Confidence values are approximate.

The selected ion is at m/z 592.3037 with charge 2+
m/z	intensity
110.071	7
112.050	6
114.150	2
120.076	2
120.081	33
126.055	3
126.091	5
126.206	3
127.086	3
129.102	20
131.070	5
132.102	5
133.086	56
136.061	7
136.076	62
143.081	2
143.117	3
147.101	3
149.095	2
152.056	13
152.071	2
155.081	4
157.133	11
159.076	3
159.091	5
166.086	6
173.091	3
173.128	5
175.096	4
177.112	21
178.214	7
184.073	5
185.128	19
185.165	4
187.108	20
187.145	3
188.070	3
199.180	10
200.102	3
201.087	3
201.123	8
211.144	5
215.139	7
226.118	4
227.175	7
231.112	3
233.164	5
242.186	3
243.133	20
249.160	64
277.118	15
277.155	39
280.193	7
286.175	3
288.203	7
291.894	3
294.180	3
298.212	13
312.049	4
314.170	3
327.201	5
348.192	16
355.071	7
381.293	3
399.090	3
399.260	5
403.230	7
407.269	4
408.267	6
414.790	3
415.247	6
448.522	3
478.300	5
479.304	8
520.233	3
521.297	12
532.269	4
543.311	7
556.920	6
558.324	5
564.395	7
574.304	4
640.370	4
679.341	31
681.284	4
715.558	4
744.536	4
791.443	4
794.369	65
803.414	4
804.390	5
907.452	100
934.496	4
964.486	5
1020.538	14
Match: YLLDFEDRL
Estimated probability: 99%
Mods: none | Chemical formula: C55H82N12O17 | Precursor mass error: +0.6 ppm | Matched intensity: 47% | Neutral mass: 1182.593 Da | Order taken from the database: none
Marked peaks:
120.081,imm. F
132.102,y1
136.076,imm. Y
199.180,int LL-CO
227.175,int LL
249.160,a2
277.118,int FE
277.155,b2
288.203,y2
403.230,y3
532.269,y4
679.341,y5
794.369,y6
907.452,y7
1020.538,y8

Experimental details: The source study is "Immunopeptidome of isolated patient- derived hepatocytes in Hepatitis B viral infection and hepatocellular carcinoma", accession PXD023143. Sample: Homo sapiens. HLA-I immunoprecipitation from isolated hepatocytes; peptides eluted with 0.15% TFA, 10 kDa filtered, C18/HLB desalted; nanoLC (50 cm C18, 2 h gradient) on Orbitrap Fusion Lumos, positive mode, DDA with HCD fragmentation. No digest: the peptides were measured without adding a protease. Instrument = Orbitrap Fusion Lumos; fragmentation = HCD.